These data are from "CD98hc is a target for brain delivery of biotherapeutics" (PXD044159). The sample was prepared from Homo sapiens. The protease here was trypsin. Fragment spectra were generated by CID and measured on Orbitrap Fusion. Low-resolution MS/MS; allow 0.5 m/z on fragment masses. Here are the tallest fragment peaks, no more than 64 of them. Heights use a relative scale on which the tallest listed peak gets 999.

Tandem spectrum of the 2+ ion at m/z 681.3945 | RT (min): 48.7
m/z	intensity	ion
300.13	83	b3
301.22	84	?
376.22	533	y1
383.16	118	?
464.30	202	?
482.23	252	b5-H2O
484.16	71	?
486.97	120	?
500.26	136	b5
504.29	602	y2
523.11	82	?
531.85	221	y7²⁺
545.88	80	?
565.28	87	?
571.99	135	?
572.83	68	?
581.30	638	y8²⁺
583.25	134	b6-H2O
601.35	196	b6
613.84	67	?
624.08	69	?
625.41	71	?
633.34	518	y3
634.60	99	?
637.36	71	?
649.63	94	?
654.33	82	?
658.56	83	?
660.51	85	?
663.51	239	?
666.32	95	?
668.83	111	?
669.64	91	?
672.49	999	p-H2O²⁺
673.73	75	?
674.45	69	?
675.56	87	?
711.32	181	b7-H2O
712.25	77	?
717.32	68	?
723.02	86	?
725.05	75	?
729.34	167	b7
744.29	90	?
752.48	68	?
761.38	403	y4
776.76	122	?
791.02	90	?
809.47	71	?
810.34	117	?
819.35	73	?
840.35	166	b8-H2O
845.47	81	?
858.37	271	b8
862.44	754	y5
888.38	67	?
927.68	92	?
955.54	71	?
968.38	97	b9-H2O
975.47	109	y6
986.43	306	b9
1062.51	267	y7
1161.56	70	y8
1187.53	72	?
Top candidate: TVVSLTQEQK(+229.16)
Conf.: 99%
Formula: C56[13C]4H105N14[15N]O20 | Theoretical neutral mass: 1360.7765 Da | Cleavages seen: 8 of 9 | Organism: Homo sapiens | Precursor neutral mass: 1360.774 Da | Order not fixed by the main ion series: T1-V2